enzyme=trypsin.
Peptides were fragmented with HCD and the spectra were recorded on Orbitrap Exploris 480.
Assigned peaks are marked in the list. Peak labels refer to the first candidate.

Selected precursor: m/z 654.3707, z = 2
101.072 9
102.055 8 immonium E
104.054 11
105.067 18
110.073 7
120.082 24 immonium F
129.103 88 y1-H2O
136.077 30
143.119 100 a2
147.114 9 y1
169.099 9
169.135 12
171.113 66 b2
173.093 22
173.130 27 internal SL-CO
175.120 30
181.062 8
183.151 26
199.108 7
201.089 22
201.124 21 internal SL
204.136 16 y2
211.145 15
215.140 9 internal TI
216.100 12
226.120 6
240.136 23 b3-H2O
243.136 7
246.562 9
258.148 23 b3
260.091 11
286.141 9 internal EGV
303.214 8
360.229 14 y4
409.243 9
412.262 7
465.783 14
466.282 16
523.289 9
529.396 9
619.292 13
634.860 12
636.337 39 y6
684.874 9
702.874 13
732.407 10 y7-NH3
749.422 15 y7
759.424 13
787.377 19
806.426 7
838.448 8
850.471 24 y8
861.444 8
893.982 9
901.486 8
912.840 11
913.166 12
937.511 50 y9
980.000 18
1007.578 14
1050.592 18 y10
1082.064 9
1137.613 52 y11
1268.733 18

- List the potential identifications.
  AVSLSTIFEGVGK
Confidence: 0.99
Lower-ranked matches: none close

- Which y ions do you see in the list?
  y1, y2, y4, y6, y7, y8, y9, y10 and y11.